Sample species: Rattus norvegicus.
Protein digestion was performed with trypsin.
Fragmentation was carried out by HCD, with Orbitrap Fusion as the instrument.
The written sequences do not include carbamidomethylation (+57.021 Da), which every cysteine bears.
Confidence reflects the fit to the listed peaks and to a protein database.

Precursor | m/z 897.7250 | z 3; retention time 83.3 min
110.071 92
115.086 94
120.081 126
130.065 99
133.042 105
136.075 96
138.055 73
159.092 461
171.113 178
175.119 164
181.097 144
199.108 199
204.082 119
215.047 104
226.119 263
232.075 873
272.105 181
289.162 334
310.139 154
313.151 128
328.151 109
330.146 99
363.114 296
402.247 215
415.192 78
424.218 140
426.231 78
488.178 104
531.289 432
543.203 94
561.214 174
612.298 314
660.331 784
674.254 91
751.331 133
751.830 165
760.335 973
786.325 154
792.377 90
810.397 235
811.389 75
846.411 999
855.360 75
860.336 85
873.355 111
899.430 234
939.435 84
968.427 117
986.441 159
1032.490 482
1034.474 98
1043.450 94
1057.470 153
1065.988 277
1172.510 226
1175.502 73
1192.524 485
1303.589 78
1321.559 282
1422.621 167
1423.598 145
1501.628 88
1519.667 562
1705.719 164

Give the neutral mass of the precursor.
Evaluating 3 × (m/z − 1.00728) gives 2690.153 Da.

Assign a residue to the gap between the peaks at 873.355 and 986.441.
They sit 113.086 apart, and that matches leucine or isoleucine (L/I) (residue mass 113.084).

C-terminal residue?
Arginine, i.e. R.

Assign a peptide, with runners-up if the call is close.
ACMPTPQSLGEPTECWWEEINR 99%

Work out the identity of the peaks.
133.042 (imm C(cam)), 159.092 (imm W), 171.113 (internal-LG), 175.119 (y1), 181.097 (internal-PT-H2O), 199.108 (internal-PT), 204.082 (a2), 226.119 (internal-PQ), 232.075 (b2), 289.162 (y2), 310.139 (internal-EPT-H2O), 313.151 (internal-PQS), 328.151 (internal-EPT), 330.146 (internal-MPT), 363.114 (b3), 402.247 (y3), 415.192 (y6-NH3^2+), 424.218 (internal-PTPQ), 488.178 (internal-PTEC), 531.289 (y4), 543.203 (b5-H2O), 561.214 (b5), 612.298 (internal-PQSLGE), 660.331 (y5), 751.331 (y11-H2O^2+), 751.830 (y11-NH3^2+), 760.335 (y11^2+), 786.325 (b7), 846.411 (y6), 855.360 (b8-H2O), 860.336 (internal-PTECWW), 873.355 (b8), 968.427 (b9-H2O), 986.441 (b9), 1032.490 (y7), 1043.450 (b10), 1057.470 (y17-NH3^2+), 1065.988 (y17^2+), 1172.510 (b11), 1175.502 (y8-NH3), 1192.524 (y8), 1321.559 (y9), 1422.621 (y10), 1519.667 (y11), 1705.719 (y13)

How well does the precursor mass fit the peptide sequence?
That is an error of -1.2 ppm, since the calculated m/z is 897.7261.

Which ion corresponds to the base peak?
At m/z 846.411 the ion is y6, which denotes the last 6 residues (WEEINR), charge 1+.

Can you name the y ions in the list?
y1, y2, y3, y4, y5, y6, y7, y8, y9, y10, y11, y13 and y17.

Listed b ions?
b2, b3, b5, b7, b8, b9, b10 and b11.